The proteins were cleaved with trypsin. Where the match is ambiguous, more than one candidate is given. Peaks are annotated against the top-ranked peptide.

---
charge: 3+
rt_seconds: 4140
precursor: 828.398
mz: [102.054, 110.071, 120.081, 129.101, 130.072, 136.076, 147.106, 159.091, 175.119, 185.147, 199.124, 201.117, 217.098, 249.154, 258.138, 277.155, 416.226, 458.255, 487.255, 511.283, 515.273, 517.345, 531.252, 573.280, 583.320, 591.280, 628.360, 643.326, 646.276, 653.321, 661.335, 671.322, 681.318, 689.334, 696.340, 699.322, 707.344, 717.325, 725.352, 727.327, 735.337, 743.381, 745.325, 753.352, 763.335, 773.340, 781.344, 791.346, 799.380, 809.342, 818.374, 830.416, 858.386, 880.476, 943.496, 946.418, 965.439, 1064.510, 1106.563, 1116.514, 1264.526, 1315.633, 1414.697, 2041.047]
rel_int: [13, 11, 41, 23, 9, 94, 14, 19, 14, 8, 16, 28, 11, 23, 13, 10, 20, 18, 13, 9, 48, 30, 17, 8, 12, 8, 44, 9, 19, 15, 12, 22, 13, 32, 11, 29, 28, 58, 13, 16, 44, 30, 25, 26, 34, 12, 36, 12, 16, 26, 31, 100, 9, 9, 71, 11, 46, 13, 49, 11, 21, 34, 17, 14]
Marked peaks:
175.119 → y1 +R
458.255 → y3 +PW
515.273 → y4 +G
258.138 → y4^2
628.360 → y5 +I
743.381 → y6 +D
830.416 → y7 +S
943.496 → y8 +L
1106.563 → y9 +Y
591.280 → b6
1264.526 → b13
102.054 → imm E
120.081 → imm F
136.076 → imm Y
159.091 → imm W
Candidate: FGGLSEVDESEGGLYLSDIGPWR
Estimated confidence: strong
Other contenders: nothing close
PTMs: none
Intensity explained: 38%
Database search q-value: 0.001
Order not fixed by the main ion series: F1-E6, V7-G13, P21-W22